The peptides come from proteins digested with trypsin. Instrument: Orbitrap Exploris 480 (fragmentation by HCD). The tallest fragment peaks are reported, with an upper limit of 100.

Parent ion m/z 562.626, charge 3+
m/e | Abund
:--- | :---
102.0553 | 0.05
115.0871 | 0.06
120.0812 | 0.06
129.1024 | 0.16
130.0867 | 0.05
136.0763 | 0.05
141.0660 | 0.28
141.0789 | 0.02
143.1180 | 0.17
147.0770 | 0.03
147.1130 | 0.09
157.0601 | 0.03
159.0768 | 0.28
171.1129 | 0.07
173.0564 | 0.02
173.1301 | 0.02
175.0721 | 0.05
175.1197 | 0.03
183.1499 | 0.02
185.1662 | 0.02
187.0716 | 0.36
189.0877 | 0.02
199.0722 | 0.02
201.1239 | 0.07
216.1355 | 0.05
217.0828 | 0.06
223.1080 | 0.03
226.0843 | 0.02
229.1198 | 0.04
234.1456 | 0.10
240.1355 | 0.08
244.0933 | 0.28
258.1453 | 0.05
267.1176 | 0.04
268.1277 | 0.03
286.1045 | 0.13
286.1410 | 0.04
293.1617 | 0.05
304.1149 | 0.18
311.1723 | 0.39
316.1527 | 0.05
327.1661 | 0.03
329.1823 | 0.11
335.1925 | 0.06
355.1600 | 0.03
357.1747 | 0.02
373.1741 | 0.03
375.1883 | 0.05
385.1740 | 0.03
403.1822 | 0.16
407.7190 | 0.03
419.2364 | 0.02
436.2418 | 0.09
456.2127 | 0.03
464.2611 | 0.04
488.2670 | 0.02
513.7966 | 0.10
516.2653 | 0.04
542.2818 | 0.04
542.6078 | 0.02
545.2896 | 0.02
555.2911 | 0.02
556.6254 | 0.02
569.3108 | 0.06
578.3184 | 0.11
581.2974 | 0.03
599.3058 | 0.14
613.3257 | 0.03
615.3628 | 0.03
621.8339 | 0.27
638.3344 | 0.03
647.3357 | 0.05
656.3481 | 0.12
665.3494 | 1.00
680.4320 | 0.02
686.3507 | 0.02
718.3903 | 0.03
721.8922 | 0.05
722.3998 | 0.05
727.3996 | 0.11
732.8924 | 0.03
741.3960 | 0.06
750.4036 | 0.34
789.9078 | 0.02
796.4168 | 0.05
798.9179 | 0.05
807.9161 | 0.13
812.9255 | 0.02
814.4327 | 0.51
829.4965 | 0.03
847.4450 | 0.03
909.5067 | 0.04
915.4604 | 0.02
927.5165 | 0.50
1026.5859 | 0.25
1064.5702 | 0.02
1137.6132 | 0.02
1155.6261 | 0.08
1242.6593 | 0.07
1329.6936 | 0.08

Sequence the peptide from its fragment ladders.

Precursor record: m/z 562.626 | charge 3+ | neutral mass 1684.856 Da.

Beginning at water plus a proton (19.018), read the y ions from the C-terminus:
y1 147.1130: +128.0952 = K
y2 234.1456: +87.0326 = S
y3 335.1925: +101.0469 = T
y4 436.2418: +101.0493 = T
y5 599.3058: +163.0640 = Y
y6 727.3996: +128.0938 = K
y7 814.4327: +87.0331 = S
y8 927.5165: +113.0838 = L/I
y9 1026.5859: +99.0694 = V
y10 1155.6261: +129.0402 = E
y11 1242.6593: +87.0332 = S
y12 1329.6936: +87.0343 = S
Subtract the last y ion from the whole peptide (MH+): 356.17 = a gap, left open

b series, read from the N-terminus, starting from a proton (1.007):
b? 187.0716: +186.0643 = a mass that would fit W, or A + D, or E + G
b? 244.0933: +57.0217 = G
b? 357.1747: +113.0814 = L/I

That gives {186.0643}GLSSEVLSKYTTSK; these steps do not settle the rest. Read L as L or I.

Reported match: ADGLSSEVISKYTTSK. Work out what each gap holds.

186.0643: AD, 186.064 by calculation
Peptide mass: 1684.852 Da (calculated).

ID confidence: high, 99%
Assignments: 102.0553 immonium E, 129.1024 y1-H2O, 130.0867 y1-NH3, 136.0763 immonium Y, 143.1180 internal-GL-CO, 147.0770 internal-SS-CO, 147.1130 y1, 157.0601 internal-SS-H2O, 159.0768 a2, 171.1129 internal-GL, 173.0564 internal-DG, 173.1301 internal-LS-CO, 175.0721 internal-SS, 187.0716 b2, 189.0877 internal-TS, 199.0722 internal-SE-H2O, 201.1239 internal-LS, 216.1355 y2-H2O, 217.0828 internal-SE, 226.0843 b3-H2O, 229.1198 internal-EV, 234.1456 y2, 240.1355 internal-GLS-H2O, 244.0933 b3, 258.1453 internal-GLS, 286.1045 internal-SSE-H2O, 286.1410 internal-DGL, 304.1149 internal-SSE, 316.1527 internal-SEV, 329.1823 a4, 335.1925 y3, 357.1747 b4, 373.1741 internal-DGLS, 403.1822 internal-SSEV, 407.7190 y7²⁺, 436.2418 y4, 464.2611 y8²⁺, 513.7966 y9²⁺, 556.6254 p-H2O³⁺, 569.3108 y10-H2O²⁺, 578.3184 y10²⁺, 581.2974 y5-H2O, 599.3058 y5, 613.3257 y11-NH3²⁺, 621.8339 y11²⁺, 656.3481 y12-H2O²⁺, 665.3494 y12²⁺, 721.8922 y13²⁺, 722.3998 y13²⁺ iso1, 727.3996 y6, 741.3960 y14-H2O²⁺, 750.4036 y14²⁺, 796.4168 y7-H2O, 798.9179 y15-H2O²⁺, 807.9161 y15²⁺, 814.4327 y7, 909.5067 y8-H2O, 927.5165 y8, 1026.5859 y9, 1137.6132 y10-H2O, 1155.6261 y10, 1242.6593 y11, 1329.6936 y12